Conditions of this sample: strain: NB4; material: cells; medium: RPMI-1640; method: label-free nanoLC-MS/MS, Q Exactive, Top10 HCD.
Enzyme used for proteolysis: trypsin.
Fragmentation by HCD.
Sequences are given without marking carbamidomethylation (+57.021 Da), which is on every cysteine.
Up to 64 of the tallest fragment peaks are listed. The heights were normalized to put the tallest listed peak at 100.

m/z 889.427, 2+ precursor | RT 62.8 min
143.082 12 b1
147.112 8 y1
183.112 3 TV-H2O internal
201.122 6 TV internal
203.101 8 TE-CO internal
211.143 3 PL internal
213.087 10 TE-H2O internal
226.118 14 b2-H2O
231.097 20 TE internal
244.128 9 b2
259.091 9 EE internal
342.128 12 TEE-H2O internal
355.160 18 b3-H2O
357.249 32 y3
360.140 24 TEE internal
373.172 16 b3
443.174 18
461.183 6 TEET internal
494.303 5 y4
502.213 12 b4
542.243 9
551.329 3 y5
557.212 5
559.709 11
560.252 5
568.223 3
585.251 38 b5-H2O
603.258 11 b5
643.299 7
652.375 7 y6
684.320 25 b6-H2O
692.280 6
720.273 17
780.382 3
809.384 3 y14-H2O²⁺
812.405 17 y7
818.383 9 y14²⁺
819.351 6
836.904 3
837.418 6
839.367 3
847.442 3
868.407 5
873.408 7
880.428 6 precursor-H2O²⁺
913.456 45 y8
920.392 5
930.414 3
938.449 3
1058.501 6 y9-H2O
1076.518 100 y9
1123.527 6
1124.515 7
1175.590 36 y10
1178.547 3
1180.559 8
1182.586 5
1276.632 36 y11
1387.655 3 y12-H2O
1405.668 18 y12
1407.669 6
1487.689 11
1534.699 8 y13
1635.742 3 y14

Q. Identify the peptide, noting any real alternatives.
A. (carb)-VTEETVYTCTGHPLK
Confidence in the match: very strong, 99%

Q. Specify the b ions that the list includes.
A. b1, b2, b3, b4 and b5.

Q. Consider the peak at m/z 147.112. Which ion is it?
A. The peak at m/z 147.112 is the ion y1, which here means the last residue (K), charge 1+.

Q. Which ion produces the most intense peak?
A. m/z 1076.518, ion y9, the last 9 residues (YTCTGHPLK), charge 1+.

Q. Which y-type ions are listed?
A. y1, y3, y4, y5, y6, y7, y8, y9, y10, y11, y12, y13 and y14.